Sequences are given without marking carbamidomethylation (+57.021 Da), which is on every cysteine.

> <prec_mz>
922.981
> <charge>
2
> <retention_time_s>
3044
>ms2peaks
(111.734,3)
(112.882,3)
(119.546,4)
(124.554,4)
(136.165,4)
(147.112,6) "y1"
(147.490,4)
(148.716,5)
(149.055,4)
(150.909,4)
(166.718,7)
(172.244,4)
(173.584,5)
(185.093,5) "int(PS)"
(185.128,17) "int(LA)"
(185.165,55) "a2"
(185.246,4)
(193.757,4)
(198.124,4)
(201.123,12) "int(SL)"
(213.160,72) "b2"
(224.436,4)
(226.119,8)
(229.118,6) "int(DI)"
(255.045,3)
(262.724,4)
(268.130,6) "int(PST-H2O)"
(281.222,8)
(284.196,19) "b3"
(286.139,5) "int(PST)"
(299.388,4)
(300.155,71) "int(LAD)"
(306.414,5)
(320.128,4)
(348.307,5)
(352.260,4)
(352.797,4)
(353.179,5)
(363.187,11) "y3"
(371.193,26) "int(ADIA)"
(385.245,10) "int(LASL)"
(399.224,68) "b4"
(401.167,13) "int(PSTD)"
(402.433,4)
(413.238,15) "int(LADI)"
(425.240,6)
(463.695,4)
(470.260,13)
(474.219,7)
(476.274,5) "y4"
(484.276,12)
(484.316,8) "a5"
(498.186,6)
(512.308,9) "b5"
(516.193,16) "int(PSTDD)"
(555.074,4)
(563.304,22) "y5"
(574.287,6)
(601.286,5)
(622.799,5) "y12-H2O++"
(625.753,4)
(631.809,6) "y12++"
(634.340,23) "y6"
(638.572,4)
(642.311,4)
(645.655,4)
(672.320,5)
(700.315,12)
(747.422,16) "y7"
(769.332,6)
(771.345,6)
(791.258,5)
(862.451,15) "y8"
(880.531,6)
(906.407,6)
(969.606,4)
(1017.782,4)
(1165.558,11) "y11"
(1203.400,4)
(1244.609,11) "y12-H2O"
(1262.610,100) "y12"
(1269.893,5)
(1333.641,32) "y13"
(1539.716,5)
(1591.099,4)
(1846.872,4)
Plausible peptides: {"VLADIAPSTDDLASLSEK": "99%"}
Molecular formula: C79H133N19O31
Calculated monoisotopic mass: 1843.9415 Da
Explained intensity: 71%
Protein match: Microfibrillar-associated protein 5 (MFAP5, Q13361)
Location: 61-78
Precursor neutral mass: 1843.947 Da

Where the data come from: The sample comes from Homo sapiens. Experimental condition: clinical group: histologically normal; time: adult; material: esophagus; extract: basic reversed-phase peptide fractionation; method: basic reversed-phase fractionation, LTQ Orbitrap Velos; fraction: 24. Fragmentation method: HCD.